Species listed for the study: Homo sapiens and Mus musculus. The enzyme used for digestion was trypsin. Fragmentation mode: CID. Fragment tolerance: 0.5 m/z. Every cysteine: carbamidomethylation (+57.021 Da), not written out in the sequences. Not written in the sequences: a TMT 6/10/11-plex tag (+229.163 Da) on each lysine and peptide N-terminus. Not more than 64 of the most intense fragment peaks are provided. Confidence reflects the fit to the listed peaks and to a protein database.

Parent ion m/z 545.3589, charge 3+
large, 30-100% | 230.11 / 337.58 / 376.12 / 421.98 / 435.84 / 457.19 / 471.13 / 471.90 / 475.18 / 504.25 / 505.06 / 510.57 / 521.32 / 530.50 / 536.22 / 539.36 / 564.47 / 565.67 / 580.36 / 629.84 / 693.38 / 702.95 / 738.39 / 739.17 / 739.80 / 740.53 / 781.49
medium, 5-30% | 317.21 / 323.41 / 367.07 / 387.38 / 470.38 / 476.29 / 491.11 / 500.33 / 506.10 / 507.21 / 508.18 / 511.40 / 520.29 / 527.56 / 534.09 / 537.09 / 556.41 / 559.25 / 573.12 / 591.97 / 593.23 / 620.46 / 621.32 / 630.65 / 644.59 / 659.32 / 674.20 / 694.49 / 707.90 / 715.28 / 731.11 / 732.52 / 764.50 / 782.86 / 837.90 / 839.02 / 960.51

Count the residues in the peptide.
It has 9 residues.

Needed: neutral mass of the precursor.
1633.055 Da, i.e. (m/z − 1.00728) × 3.

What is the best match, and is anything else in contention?
SKPVAFAVK
Conf.: very strong, 99%
Alternatives: n/a

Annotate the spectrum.
- y_1, 376.12
- y_2, 475.18
- y_4, 693.38
- y_5, 764.50
- y_7, 960.51
- y_8 2+, 659.32
- b_1, 317.21
- b_2, 674.20
- b_2 2+, 337.58
- b_4 2+, 435.84
- b_5 2+, 471.13
- b_7 2+, 580.36
- b_8 2+, 629.84
- y_2-H2O, 457.19
- p-H2O 3+, 539.36
- y_2 iso1, 476.29
- y_4 iso1, 694.49

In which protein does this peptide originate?
Voltage-dependent L-type calcium channel subunit beta-4 (CACNB4, O00305, Homo sapiens), residues 90 to 98; it is shared, with other genes numbering 1.

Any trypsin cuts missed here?
Missed cleavages: none.

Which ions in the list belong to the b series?
b1, b2, b4, b5, b7 and b8.